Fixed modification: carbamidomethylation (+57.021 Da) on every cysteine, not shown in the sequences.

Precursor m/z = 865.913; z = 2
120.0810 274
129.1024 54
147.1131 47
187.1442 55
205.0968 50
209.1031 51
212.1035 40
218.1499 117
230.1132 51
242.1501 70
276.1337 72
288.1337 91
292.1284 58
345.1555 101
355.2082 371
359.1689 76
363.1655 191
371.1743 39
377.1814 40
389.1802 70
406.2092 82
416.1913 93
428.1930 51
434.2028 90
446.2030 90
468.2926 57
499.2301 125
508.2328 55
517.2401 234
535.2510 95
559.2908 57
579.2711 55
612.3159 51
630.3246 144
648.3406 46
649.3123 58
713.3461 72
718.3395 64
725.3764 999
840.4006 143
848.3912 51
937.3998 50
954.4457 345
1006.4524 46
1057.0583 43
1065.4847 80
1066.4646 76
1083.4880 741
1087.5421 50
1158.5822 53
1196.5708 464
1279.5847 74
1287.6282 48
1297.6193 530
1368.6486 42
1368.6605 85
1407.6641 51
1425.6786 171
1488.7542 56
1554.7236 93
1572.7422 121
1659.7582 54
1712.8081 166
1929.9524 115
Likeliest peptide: ASFGATIENDPCIHAK (prob. 0.99)
Modified residues: only the fixed ones
Molecular formula: C74H115N21O25S
Explained intensity: 82%
Neutral mass: 1729.811 Da
Order taken from the database: A1-S2, P11-C12
What each peak is: 725.3764 y6; 1083.4880 y9; 1297.6193 y11; 1196.5708 y10; 355.2082 y3; 954.4457 y8; 120.0810 immonium F; 517.2401 b6-H2O; 363.1655 b4; 1425.6786 y13; 630.3246 b7-H2O; 840.4006 y7; 1572.7422 y14; 218.1499 y2; 345.1555 b4-H2O; 535.2510 b6; 416.1913 b5-H2O; 1554.7236 y14-H2O; 288.1337 b3-H2O; 434.2028 b5; 1368.6605 y12; 406.2092 a5; 1065.4847 y9-H2O; 1066.4646 y9-NH3; 276.1337 internal FGA; 713.3461 y13²⁺; 649.3123 y11²⁺; 292.1284 internal SFG; 468.2926 y4; 579.2711 internal PCIHA; 508.2328 internal PCIH; 129.1024 y1-H2O; 230.1132 internal GAT; 209.1031 internal HA; 1407.6641 y13-H2O; 205.0968 internal FG; 147.1131 y1; 648.3406 b7; 1006.4524 b10; 377.1814 internal FGAT; 212.1035 internal GAT-H2O; 371.1743 internal PCI

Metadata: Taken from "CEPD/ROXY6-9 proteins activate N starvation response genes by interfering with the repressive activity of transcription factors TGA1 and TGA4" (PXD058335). Source species: Arabidopsis thaliana. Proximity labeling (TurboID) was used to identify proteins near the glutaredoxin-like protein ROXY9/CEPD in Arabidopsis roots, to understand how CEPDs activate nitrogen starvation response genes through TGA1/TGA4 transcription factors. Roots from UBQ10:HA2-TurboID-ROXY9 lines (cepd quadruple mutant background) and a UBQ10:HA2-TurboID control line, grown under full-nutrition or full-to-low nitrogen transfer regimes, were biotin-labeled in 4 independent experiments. Experimental condition: strain: Col-0; material: root; treatment: biotin 150 µM, 1 h; extract: streptavidin pull-down of biotinylated proteins. The protein sample was treated with trypsin for digestion. The measurements were made on Q Exactive HF. Note that fragments of known charge are reported as if singly charged.